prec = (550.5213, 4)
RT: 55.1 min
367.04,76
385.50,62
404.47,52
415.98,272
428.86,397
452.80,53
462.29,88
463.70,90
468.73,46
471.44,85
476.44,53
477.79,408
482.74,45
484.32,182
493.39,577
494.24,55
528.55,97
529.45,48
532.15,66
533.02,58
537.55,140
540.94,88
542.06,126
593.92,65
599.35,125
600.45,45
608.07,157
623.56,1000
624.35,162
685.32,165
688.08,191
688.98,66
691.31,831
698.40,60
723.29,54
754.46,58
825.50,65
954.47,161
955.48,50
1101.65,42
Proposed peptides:
  GAPHLYDAEFLESAVHWTR (0.99)
Mods: none; Formula: C101H143N27O29; Monoisotopic mass: 2198.0545 Da; Mass error: +0.7 ppm; Matched intensity: 77%; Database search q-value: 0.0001; Protein match: Uncharacterized protein (Tb10.70.7650, Q38CI0); Location: 113-131; Measured neutral mass: 2198.056 Da
What each peak is:
367.04,76 [y9^3]
385.50,62 [y6^2]
404.47,52 [unknown]
415.98,272 [y10^3]
428.86,397 [y7^2]
452.80,53 [unknown]
462.29,88 [y3]
463.70,90 [unknown]
468.73,46 [b9-H2O^2]
471.44,85 [unknown]
476.44,53 [b5]
477.79,408 [b9^2]
482.74,45 [y12^3]
484.32,182 [unknown]
493.39,577 [y8^2]
494.24,55 [unknown]
528.55,97 [unknown]
529.45,48 [unknown]
532.15,66 [unknown]
533.02,58 [unknown]
537.55,140 [unknown]
540.94,88 [y9-H2O^2]
542.06,126 [unknown]
593.92,65 [unknown]
599.35,125 [y4]
600.45,45 [y4 M+1]
608.07,157 [b11^2]
623.56,1000 [y10^2]
624.35,162 [unknown]
685.32,165 [unknown]
688.08,191 [y11^2]
688.98,66 [unknown]
691.31,831 [y17^3]
698.40,60 [y5]
723.29,54 [y12^2]
754.46,58 [b7]
825.50,65 [b8]
954.47,161 [b9]
955.48,50 [b9 M+1]
1101.65,42 [b10]

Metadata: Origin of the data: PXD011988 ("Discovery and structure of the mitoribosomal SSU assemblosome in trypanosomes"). Sample from Trypanosoma brucei brucei TREU927. Sample details: strain: TREU927; material: affinity-purified mitoribosomal small subunit assembly intermediate. Protein cleavage by trypsin. MS instrument: LTQ Orbitrap Elite. MS2 resolution: low (0.5 m/z tolerance).